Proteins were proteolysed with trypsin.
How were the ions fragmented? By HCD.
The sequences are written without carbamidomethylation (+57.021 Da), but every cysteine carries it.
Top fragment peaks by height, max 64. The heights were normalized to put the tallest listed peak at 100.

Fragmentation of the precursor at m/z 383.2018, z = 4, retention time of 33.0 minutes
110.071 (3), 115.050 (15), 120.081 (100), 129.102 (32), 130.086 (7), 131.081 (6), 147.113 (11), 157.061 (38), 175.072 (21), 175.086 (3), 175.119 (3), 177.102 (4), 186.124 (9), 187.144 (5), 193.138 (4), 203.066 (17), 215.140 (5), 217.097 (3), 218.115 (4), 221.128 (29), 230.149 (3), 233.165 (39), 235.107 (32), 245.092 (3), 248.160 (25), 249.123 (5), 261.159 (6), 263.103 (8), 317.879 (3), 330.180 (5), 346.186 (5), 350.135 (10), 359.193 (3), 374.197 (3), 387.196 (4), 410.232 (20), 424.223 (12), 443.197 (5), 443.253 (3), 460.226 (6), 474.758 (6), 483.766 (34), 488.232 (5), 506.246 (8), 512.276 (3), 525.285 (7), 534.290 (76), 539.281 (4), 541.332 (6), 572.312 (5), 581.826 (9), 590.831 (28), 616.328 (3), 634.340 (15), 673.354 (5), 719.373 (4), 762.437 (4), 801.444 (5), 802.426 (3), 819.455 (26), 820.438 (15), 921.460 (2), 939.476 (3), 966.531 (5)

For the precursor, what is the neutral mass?
The value is 1528.778 Da, the product of (m/z − 1.00728) and 4.

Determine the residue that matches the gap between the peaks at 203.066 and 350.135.
They sit 147.069 apart, and that matches phenylalanine (F) (residue mass 147.068).

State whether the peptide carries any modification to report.
The answer is no.

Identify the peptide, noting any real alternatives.
SDFITFGKKEETK
Posterior probability: 0.99

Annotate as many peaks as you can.
120.081 -> imm(F), 129.102 -> y1-H2O, 130.086 -> y1-NH3, 147.113 -> y1, 175.072 -> a2, 186.124 -> int(GK), 187.144 -> int(IT-CO), 203.066 -> b2, 215.140 -> int(IT), 221.128 -> int(TF-CO), 230.149 -> y2-H2O, 233.165 -> int(FI-CO), 235.107 -> int(DF-CO), 248.160 -> y2, 249.123 -> int(TF), 261.159 -> int(FI), 263.103 -> int(DF), 350.135 -> b3, 359.193 -> y3-H2O, 410.232 -> y7++, 474.758 -> y8-H2O++, 483.766 -> y8++, 488.232 -> y4-H2O, 506.246 -> y4, 525.285 -> y9-H2O++, 534.290 -> y9++, 581.826 -> y10-H2O++, 590.831 -> y10++, 616.328 -> y5-H2O, 634.340 -> y5, 762.437 -> y6, 801.444 -> y7-H2O, 802.426 -> y7-NH3, 819.455 -> y7, 966.531 -> y8

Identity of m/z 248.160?
That peak, m/z 248.160, is y2: the last 2 residues (TK), charge 1+.

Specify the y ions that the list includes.
y1, y2, y4, y5, y6, y7, y8, y9 and y10.